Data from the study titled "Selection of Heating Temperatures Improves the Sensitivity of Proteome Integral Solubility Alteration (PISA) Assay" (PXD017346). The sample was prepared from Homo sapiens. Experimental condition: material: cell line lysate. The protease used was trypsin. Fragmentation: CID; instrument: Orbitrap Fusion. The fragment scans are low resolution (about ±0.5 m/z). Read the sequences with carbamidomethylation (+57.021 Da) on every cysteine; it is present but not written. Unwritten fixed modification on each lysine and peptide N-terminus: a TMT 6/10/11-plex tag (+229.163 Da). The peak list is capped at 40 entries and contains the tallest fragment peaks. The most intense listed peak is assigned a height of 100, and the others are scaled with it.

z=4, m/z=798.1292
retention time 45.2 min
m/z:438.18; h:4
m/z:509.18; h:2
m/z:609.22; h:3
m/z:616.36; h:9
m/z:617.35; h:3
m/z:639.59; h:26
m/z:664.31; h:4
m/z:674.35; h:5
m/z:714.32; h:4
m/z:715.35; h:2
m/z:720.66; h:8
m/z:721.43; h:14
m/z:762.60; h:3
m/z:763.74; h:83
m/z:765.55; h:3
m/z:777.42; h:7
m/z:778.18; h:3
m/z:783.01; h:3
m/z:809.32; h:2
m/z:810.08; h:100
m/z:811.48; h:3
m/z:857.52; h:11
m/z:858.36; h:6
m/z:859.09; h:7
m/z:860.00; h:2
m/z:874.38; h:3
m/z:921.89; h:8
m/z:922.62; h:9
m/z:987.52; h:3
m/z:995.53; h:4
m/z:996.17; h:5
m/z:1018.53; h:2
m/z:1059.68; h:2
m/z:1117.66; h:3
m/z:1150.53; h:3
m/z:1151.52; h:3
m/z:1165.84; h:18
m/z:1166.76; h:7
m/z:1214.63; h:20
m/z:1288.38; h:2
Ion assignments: y10 2+ 639.59 | y11 2+ +Y 720.66 | y13 2+ +CL 857.52 | y14 2+ +E 921.89 | y15 2+ +F 995.53 | y16 2+ +Q 1059.68 | y18 2+ +PD 1165.84 | b3 +CIL 616.36 | b4 +F 763.74 | b11-H2O 2+ or y19 3+ 810.08 | b3 13C 617.35
Interpretation: CILFPPDQFECLYPYPVHHPCDR 0.99
Calculated monoisotopic mass: 3188.4873 Da
Error: +0.1 ppm
Explained intensity: 67%
From protein: Hypoxia-inducible factor 1-alpha inhibitor (HIF1AN, Q9NWT6)
Residues whose order the peaks leave open: C1-L3, P6-D7, C11-L12, P14-R23